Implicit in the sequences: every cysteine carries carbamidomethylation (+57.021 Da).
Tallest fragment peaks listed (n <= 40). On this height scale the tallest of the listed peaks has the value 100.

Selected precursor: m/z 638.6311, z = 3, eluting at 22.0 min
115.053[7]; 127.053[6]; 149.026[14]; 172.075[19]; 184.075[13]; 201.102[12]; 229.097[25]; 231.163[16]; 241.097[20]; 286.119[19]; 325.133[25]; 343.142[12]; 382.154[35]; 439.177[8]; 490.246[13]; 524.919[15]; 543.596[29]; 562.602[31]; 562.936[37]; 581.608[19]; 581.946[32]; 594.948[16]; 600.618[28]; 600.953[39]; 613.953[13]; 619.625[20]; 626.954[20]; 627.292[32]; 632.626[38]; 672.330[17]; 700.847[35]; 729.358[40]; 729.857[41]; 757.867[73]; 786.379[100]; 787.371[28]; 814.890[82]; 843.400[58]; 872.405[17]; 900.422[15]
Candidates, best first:
1. GGGGGGGGGGGRRRDSYYDR | 0.90
Molecular formula: C75H116N32O28; Theoretical neutral mass: 1912.8637 Da; Matched intensity: 67%; Cleavages seen: 10 of 19; Source protein: Transformer-2 protein homolog alpha (TRA2A, Q13595); Species: Homo sapiens; Residues whose order the peaks leave open: G11-R20
Assigned peaks: 115.05: b2, 172.08: b3, 229.10: b4, 286.12: b5, 343.14: b6, 382.15: b7-H2O, 581.61: y17^3, 581.95: y17^3 iso1, 600.62: y18^3, 600.95: y18^3 iso1, 619.63: y19^3, 632.63: precursor-H2O^3, 672.33: y10^2, 700.85: y11^2, 729.36: y12^2, 729.86: y12^2 iso1, 757.87: y13^2, 786.38: y14^2, 814.89: y15^2, 843.40: y16^2, 900.42: y18^2

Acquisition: The origin of the sample is Homo sapiens. Peptide fragmentation: HCD.